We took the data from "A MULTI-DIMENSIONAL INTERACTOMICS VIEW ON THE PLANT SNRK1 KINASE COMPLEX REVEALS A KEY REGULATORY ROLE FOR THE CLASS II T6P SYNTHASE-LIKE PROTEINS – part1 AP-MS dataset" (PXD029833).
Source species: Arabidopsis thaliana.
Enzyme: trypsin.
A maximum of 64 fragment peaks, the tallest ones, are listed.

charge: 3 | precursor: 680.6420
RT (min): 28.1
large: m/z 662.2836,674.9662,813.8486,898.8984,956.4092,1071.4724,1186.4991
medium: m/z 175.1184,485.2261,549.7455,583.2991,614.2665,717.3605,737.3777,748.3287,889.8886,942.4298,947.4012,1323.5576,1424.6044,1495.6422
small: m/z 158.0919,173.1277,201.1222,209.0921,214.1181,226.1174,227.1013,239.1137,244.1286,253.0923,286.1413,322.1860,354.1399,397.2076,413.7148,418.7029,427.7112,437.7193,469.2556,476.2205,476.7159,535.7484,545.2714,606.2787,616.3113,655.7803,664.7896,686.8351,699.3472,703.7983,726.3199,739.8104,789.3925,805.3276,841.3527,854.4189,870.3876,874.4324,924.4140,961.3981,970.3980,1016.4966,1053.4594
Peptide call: KDGLMATHDEETENFFR (confident, 99%)
Mods: none
Theoretical neutral mass: 2038.9055 Da
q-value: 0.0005
Precursor neutral mass: 2038.904 Da
Stretches of unproven order: none
Fragment matches:
y1-NH3: 158.09
y1: 175.12
b2-H2O: 226.12
b2-NH3: 227.10
int(TH): 239.11
b2: 244.13
int(HD): 253.09
int(DGL): 286.14
y2: 322.19
int(THD): 354.14
b4-NH3: 397.21
b8-H2O 2+: 418.70
b8 2+: 427.71
y3: 469.26
b9-H2O 2+: 476.22
b9-NH3 2+: 476.72
b9 2+: 485.23
b5: 545.27
b10 2+: 549.75
y4: 583.30
b11 2+: 614.27
b6: 616.31
b12-H2O 2+: 655.78
y10 2+: 662.28
b12 2+: 664.79
precursor-NH3 3+: 674.97
b7-H2O: 699.35
y11-H2O 2+: 703.80
b7: 717.36
y12-NH3 2+: 739.81
y12 2+: 748.33
y13-NH3 2+: 805.33
y13 2+: 813.85
b8: 854.42
y14 2+: 870.39
y15-H2O 2+: 889.89
y15 2+: 898.90
y7-H2O: 924.41
y7: 942.43
y16-H2O 2+: 947.40
y16 2+: 956.41
y8-H2O: 1053.46
y8: 1071.47
y9: 1186.50
y10: 1323.56
y11: 1424.60
y12: 1495.64